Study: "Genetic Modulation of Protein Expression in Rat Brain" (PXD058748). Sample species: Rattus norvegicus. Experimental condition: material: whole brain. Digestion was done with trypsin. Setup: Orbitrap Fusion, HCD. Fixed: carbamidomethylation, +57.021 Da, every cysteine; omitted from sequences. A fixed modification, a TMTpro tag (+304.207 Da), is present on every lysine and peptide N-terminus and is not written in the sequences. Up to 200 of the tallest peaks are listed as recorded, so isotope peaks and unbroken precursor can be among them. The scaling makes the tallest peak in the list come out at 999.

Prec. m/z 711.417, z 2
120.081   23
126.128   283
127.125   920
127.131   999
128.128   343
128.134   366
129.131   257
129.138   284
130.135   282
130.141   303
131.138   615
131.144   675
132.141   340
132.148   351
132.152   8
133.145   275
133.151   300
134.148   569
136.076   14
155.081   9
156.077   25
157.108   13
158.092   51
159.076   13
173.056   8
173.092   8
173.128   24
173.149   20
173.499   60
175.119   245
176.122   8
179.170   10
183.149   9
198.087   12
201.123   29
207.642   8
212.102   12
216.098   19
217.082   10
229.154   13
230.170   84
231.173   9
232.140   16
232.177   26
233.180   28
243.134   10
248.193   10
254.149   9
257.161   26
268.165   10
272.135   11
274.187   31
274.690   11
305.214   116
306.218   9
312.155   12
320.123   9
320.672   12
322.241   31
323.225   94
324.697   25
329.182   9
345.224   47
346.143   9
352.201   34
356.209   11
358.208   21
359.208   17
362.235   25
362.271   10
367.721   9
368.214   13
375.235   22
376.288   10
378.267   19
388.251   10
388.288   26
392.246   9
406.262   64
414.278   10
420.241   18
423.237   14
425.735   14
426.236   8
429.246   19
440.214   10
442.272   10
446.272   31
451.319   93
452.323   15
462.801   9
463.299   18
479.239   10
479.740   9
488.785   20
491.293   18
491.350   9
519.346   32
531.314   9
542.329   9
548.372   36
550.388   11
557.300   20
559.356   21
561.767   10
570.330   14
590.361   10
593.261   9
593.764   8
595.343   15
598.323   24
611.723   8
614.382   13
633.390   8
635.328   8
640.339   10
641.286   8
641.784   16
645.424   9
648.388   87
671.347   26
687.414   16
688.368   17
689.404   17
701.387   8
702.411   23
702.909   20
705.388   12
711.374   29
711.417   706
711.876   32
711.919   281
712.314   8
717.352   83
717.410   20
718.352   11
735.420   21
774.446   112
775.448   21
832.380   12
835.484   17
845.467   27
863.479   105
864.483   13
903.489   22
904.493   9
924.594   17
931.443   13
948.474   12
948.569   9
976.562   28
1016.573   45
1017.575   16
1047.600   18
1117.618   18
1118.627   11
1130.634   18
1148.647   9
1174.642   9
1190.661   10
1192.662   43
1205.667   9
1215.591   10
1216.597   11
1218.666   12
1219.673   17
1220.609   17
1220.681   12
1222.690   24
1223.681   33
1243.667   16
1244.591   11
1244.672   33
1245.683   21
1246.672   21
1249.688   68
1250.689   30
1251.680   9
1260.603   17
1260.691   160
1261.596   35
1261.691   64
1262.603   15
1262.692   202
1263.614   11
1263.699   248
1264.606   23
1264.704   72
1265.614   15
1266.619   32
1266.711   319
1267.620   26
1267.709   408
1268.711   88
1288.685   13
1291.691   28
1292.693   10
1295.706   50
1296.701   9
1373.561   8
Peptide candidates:
1. TLESQLATVR - 99%
Mods: only the fixed ones | Formula: C55[13C]7H109N15[15N]2O20 | Monoisotopic mass: 1420.8210 Da | Explained intensity: 70% | Backbone bonds with an ion: 9 of 9 | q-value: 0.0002 | Protein match: Coiled-coil and C2 domain-containing protein 1B (Cc2d1b, Q5FVK6) | Protein positions: 203-212 | Species: Rattus norvegicus | Precursor neutral mass: 1420.819 Da | Order not fixed by the main ion series: none
Fragment annotation:
ion	m/z
reporter ion	127.131
reporter ion	127.125
precursor++	711.417
reporter ion	131.144
reporter ion	131.138
reporter ion	134.148
reporter ion	128.134
reporter ion	132.148
reporter ion	128.128
reporter ion	132.141
reporter ion	130.141
reporter ion	133.151
reporter ion	129.138
reporter ion	126.128
reporter ion	130.135
precursor++ isotope	711.919
reporter ion	133.145
reporter ion	129.131
y1	175.119
intact tag	305.214
y7	774.446
b5	863.479
b3	648.388
b1	406.262
y1-NH3	158.092
y9	1016.573
b2	519.346
y2	274.187
y4	446.272
b6	976.562
b5-H2O	845.467
y2-NH3	257.161
precursor-H2O++	702.411
y8	903.489
y3	375.235
y3-NH3	358.208
b4	735.420
y5	559.356
y7 isotope	775.448
b4-H2O	717.410
precursor-H2O++ isotope	702.909
a1	378.267
y4-NH3	429.246
b7	1047.600
b8-H2O	1130.634
a5	835.484
y6	687.414
y9 isotope	1017.575
b5 isotope	864.483
y1-H2O	157.108
y8 isotope	904.493
b8	1148.647
intact tag isotope	306.218
internal-SQL	329.182
y5-NH3	542.329
a6	948.569
a2	491.350
y1 isotope	176.122
reporter ion	132.152